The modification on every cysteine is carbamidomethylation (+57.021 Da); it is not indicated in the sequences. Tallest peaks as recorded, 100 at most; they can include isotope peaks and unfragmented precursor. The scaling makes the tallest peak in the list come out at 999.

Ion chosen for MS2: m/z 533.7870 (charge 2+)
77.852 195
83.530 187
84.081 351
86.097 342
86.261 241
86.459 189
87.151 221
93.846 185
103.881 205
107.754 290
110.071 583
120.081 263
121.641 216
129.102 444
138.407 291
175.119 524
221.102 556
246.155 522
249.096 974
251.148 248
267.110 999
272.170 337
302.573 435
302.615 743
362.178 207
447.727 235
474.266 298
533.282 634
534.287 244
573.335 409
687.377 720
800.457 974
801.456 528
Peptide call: EHLNVVEAR (0.99)
Modifications: none; Chemical formula: C45H75N15O15; Mass error: +2.6 ppm; Bond coverage: 6 of 8; Protein match: D-xylose 1-dehydrogenase (NADP(+), D-xylono-1,5-lactone-forming) (ASPBRDRAFT_31884, A0A1L9UEB3); Residues: 224-232; Measured neutral mass: 1065.559 Da; Residues whose order the peaks leave open: E1-H2, V6-E7
Matched peaks: 175.119 (y1), 246.155 (y2), 474.266 (y4), 573.335 (y5), 687.377 (y6), 800.457 (y7), 267.110 (b2), 249.096 (b2-H2O), 362.178 (b3-H2O), 251.148 (int HL), 86.097 (imm L/I), 110.071 (imm H), 801.456 (y7+i)

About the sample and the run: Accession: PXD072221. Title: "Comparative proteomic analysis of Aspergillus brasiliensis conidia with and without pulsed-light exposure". Source species: Aspergillus brasiliensis CBS 101740. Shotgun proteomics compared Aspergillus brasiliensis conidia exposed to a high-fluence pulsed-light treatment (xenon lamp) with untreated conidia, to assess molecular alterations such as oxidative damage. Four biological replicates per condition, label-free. Sample conditions: strain: CBS 101740; material: conidia; treatment: untreated control; dose: 0 J/cm2. The digest was prepared with trypsin. Recorded on Q Exactive HF.